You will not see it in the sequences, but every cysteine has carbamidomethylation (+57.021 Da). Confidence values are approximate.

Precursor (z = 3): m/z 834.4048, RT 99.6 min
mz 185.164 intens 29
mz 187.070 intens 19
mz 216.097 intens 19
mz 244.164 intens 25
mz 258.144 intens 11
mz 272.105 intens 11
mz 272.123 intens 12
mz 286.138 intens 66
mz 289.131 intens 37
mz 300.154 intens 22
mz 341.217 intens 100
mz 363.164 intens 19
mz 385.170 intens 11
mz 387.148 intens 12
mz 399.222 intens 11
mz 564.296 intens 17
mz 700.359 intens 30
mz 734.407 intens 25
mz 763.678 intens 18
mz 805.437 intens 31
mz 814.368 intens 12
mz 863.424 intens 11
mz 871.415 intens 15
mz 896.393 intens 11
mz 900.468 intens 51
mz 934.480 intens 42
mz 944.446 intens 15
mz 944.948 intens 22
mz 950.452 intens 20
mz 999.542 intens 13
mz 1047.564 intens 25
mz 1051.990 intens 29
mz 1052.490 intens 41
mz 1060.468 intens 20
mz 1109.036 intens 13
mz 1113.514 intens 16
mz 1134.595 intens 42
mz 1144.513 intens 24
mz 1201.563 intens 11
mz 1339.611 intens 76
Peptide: VGELSQFICKPEYSYGSAGSPPK
Assignment confidence: very high, 99%
Modified residues: only the fixed ones
Theoretical neutral mass: 2500.1944 Da
Cleavages seen: 12 of 22
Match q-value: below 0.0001
From protein: peptidylprolyl isomerase (FKBP4, A0A671VNT5)
Residues: 95-117
Species: Sparus aurata
Order not shown by the fragments: G2-E3, S5-Q6, F7-I8, C9-K10, P11-E12, G16-S20, P22-K23
Interpreted peaks: 187.070 is internal GE; 216.097 is internal SQ; 244.164 is y2; 258.144 is a3; 286.138 is b3; 289.131 is internal CK; 300.154 is internal GEL; 341.217 is y3; 363.164 is internal SQF; 399.222 is b4; 700.359 is y8; 814.368 is y15 2+; 863.424 is y9; 944.446 is y17 2+; 944.948 is y17 2+ iso1; 950.452 is y10; 1051.990 is y19 2+; 1052.490 is y19 2+ iso1; 1113.514 is y11; 1201.563 is y22 2+; 1339.611 is y13
Another precursor seems to contribute: VGDDFSLEAGLSASTAK/2 at m/z 834.41, with 272.123 is b3; 387.148 is b4; 564.296 is y6; 805.437 is y9; 934.480 is y10; 1047.564 is y11; 1134.595 is y12

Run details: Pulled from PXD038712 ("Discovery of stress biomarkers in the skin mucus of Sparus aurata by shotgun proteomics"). The sample derives from Sparus aurata. Sample conditions: material: skin mucus; treatment: hypoxia. Digestion was done with trypsin. Tandem mass spectra were obtained on Q Exactive.